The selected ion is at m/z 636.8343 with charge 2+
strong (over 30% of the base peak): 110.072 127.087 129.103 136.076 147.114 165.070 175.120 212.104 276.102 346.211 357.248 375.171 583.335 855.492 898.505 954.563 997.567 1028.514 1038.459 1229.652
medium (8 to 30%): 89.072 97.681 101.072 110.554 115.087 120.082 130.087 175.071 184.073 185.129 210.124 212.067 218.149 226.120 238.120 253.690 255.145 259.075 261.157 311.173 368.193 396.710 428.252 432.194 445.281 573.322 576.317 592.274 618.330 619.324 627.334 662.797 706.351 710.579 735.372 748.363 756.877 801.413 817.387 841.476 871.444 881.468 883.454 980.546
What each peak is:
m/z 101.072: imm. Q
m/z 129.103: y(1)-18
m/z 130.087: y(1)-17
m/z 147.114: y(1)
m/z 212.104: b(2)-64
m/z 259.075: b(2)-17
m/z 276.102: b(2)
m/z 311.173: b(3)-64
m/z 357.248: y(3)
m/z 368.193: b(4)-64
m/z 375.171: b(3)
m/z 432.194: b(4)
m/z 573.322: y(5)
m/z 841.476: y(7)
m/z 881.468: y(8)-17
m/z 898.505: y(8)
m/z 980.546: y(9)-17
m/z 997.567: y(9)
Top hit: M[+15.9949]QVGPK[+43.0058]SEPIK, highly likely
Mods: oxidation on M1 and carbamylation on K6; Formula: C54H93N15O18S; Monoisotopic mass: 1271.6544 Da; Error: -0.3 ppm; Matched intensity: 41%; Bond coverage: 6 of 10

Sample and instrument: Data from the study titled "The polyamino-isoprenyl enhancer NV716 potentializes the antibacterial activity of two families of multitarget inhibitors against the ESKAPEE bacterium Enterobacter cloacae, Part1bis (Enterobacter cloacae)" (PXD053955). Organism of origin: Enterobacter cloacae. Sample conditions: strain: ATCC 23355; material: cell lysate; extract: streptavidin enrichment of click-labelled proteins. The protease here was trypsin. The spectra were recorded on Q Exactive Plus. The software merged each recognised isotope cluster into one peak at charge 1.